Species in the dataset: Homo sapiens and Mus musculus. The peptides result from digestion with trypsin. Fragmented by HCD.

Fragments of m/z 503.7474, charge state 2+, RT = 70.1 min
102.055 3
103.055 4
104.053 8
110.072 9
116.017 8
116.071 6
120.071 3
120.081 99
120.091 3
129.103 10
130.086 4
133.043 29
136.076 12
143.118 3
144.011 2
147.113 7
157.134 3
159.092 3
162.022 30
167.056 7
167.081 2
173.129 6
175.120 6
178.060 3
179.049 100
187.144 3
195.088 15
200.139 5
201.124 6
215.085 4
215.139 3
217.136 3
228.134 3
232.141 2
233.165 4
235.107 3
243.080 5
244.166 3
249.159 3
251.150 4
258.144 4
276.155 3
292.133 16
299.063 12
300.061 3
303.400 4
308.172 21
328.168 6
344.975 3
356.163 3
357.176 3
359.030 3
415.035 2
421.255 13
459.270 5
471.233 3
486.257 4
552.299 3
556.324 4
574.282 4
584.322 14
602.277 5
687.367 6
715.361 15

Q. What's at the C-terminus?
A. Cysteine (C)

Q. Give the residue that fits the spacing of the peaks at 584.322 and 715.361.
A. Measured gap 131.039 versus residue mass 131.040: a match to methionine (M).

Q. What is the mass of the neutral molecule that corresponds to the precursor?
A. 1005.480 Da, obtained as 2 × (m/z − 1.00728).

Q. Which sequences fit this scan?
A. GHLLYMLC[+57.0215] (prob. 99%)

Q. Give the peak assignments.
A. 179.049 is y1+ | 133.043 is immonium C(cam) | 308.172 is b3+ | 292.133 is y2+ | 715.361 is b6+ | 195.088 is b2+ | 584.322 is b5+ | 421.255 is b4+ | 136.076 is immonium Y | 110.072 is immonium H | 104.053 is immonium M | 687.367 is a6+ | 556.324 is a5+

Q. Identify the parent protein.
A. Alpha-defensin 6/12 (Defa6, P50704, Mus musculus), residues 84 to 91 (not unique: other genes encoding it, 4).

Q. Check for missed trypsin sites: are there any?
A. None.

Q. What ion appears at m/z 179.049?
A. m/z 179.049 is due to y1+, that is, the last residue (C), charge 1+.